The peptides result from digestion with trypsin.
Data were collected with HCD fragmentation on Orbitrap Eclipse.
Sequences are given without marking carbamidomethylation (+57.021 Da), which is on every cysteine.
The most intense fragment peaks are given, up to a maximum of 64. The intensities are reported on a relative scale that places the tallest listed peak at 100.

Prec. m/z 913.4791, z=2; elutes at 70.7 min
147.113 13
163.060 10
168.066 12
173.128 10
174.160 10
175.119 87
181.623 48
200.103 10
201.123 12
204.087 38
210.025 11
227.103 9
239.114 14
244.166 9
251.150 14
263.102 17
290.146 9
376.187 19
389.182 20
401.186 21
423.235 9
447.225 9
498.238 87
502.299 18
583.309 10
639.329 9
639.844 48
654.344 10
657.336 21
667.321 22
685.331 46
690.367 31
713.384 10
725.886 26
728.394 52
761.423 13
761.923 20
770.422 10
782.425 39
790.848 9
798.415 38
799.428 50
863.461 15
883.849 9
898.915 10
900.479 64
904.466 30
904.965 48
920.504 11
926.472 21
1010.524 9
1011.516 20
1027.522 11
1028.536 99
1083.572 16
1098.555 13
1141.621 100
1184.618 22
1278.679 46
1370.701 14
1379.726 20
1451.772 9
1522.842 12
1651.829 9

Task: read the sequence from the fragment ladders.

A precursor at m/z 913.4791 with charge 2+ means a neutral mass of 1824.944 Da.

From a start of water plus a proton (19.018), the y ions read from the C-terminal end:
y1 175.119: +156.101 = R
y2 290.146: +115.027 = D
y4 502.299: +212.153 = a gap, perhaps L/I + V
y6 728.394: +226.095 = a gap, perhaps E + P
y7 799.428: +71.034 = A
y8 900.479: +101.051 = T
y9 1028.536: +128.057 = Q
y10 1141.621: +113.085 = L/I
y11 1278.679: +137.058 = H
y12 1379.726: +101.047 = T
Difference between MH+ and the last y ion: 446.22 = an unresolved gap

b ladder, read from the N-terminal end, beginning with a proton (1.007):
b2 263.102: +262.095 = a gap, perhaps D + F, or M + M
b3 376.187: +113.085 = L/I
b4 447.225: +71.038 = A
b6 685.331: +238.106 = a gap, perhaps H + T
b7 798.415: +113.084 = L/I
b8 926.472: +128.057 = Q
b9 1027.522: +101.050 = T
b10 1098.555: +71.033 = A
b 1651.829: +553.274 = an unresolved gap
MH+ less water exceeds the last b ion by 156.11, corresponding to R

What the steps support is [262.095 Da]LATHLQTA[226.095 Da][212.153 Da]DR; they leave the rest open. Leu and Ile weigh the same, so both are written L.

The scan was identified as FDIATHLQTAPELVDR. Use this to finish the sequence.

262.095 Da is FD, whose residues add up to 262.095.
226.095 Da is PE, whose residues add up to 226.095.
212.153 Da is LV, whose residues add up to 212.152.
Calculated mass 1824.937 Da; observed 1824.944 Da.

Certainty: 0.99
Assigned peaks: 175.119 (y1) | 290.146 (y2) | 502.299 (y4) | 728.394 (y6) | 799.428 (y7) | 900.479 (y8) | 1028.536 (y9) | 1141.621 (y10) | 1278.679 (y11) | 639.844 (y11++) | 1379.726 (y12) | 690.367 (y12++) | 725.886 (y13++) | 782.425 (y14++) | 263.102 (b2) | 376.187 (b3) | 447.225 (b4) | 685.331 (b6) | 798.415 (b7) | 926.472 (b8) | 1027.522 (b9) | 1098.555 (b10) | 1651.829 (b15) | 1010.524 (y9-H2O) | 1011.516 (y9-NH3) | 667.321 (b6-H2O) | 657.336 (a6) | 770.422 (a7) | 904.466 (p-H2O++) | 904.965 (p-NH3++) | 227.103 (internal PE) | 239.114 (internal TH) | 251.150 (internal HL) | 423.235 (internal IATH)